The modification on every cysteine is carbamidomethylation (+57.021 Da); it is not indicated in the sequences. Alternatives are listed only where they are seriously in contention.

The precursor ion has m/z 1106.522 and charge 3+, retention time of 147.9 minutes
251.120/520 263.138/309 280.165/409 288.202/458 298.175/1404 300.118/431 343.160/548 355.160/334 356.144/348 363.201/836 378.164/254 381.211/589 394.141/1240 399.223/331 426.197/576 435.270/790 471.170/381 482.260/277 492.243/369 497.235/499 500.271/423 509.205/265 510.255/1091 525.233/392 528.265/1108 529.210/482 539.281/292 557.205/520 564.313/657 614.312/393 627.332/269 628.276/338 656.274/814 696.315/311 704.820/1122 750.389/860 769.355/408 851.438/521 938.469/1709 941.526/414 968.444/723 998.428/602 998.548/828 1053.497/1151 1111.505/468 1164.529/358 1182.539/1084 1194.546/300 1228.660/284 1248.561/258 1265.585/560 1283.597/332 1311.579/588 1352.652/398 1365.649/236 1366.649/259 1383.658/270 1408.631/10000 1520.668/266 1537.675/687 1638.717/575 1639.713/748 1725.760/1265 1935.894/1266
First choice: MFDYVINDLTAVPISTEPEEDSTWEFLR - almost certain, 99%
PTMs: none | Molecular formula: C150H221N33O50S | Share of listed intensity explained: 78% | Cleavages seen: 21 of 27 | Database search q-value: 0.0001 | Source protein: Spermine synthase (SMS, A0A671TST9) | Observed mass: 3316.544 Da | Residues whose order the peaks leave open: M1-D3, N7-D8, T10-A11, P13-I14, L27-R28
Peak labels: y(11) at 1408.631, y(7) at 938.469, internal PIS at 298.175, y(16) at 1935.894, y(14) at 1725.760, b(3) at 394.141, y(8) at 1053.497, y(11)^2 at 704.820, internal PISTE at 528.265, y(9) at 1182.539, y(5) at 750.389, b(5) at 656.274, y(3) at 435.270, y(13) 13C at 1639.713, y(16)^2 at 968.444, y(12) at 1537.675, y(4) at 564.313, b(8) at 998.428, y(10) at 1311.579, y(13) at 1638.717, b(11)-H2O at 1265.585, internal IND at 343.160, y(6) at 851.438, a(2) at 251.120, b(4) at 557.205, a(4) at 529.210, b(9) at 1111.505, y(2) at 288.202, internal PIS-H2O at 280.165, b(6) at 769.355, internal FDYV at 525.233, internal PEED at 471.170, y(9)-H2O at 1164.529, internal EPE at 356.144, a(5) at 628.276, b(11) at 1283.597, internal PIST at 399.223, internal YV at 263.138, b(10)-H2O at 1194.546, internal DYV at 378.164

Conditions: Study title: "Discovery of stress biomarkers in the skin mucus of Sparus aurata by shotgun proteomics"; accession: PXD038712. The sample comes from Sparus aurata. Gilthead seabream were exposed to mild and more intense levels of different stressors (overcrowding, repeated net-handling, hypoxia) in triplicate tanks, with four fish per tank sampled. Skin mucus proteomes were profiled by shotgun proteomics to find minimally invasive stress biomarkers and stress-related pathway changes. Experimental condition: material: skin mucus; treatment: hypoxia. The digesting enzyme was trypsin. Measured on Q Exactive.